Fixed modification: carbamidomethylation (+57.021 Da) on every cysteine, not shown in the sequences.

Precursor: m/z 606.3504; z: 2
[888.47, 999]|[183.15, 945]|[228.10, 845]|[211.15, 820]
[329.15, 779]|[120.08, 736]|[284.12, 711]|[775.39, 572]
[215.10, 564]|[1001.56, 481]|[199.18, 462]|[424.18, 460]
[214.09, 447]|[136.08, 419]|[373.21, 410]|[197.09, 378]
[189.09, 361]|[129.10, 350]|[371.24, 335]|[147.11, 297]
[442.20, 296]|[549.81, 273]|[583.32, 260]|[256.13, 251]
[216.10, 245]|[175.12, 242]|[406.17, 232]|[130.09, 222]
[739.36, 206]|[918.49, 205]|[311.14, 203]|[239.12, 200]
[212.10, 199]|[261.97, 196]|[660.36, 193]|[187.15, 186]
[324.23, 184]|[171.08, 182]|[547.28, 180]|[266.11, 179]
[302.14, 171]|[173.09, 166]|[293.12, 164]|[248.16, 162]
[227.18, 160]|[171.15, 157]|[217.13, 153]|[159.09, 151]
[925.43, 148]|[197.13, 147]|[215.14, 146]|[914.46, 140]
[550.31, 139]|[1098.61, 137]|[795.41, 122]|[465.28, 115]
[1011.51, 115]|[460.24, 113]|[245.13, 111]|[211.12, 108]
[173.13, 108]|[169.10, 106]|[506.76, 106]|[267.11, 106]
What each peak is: 147.11 [y1] | 373.21 [y3] | 460.24 [y4] | 547.28 [y5] | 660.36 [y6] | 775.39 [y7] | 888.47 [y8] | 1001.56 [y9] | 1098.61 [y10] | 549.81 [y10²⁺] | 211.15 [b2] | 324.23 [b3] | 129.10 [y1-H2O] | 130.09 [y1-NH3] | 183.15 [a2]
Best candidate: LPIIDLSSPEK
Confidence: confident, 99%
Could also be: -
Molecular formula: C55H94N12O18; Theoretical neutral mass: 1210.6809 Da; Share of listed intensity explained: 33%; Bonds covered: 9 of 10; Neutral mass: 1210.686 Da

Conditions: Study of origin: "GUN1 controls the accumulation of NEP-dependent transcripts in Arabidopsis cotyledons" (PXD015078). Species of origin: Arabidopsis thaliana. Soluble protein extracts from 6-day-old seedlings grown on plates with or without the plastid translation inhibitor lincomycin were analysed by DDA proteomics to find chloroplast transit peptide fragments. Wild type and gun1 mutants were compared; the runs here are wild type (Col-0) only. Proteins were digested with trypsin. Spectrometer: Q Exactive.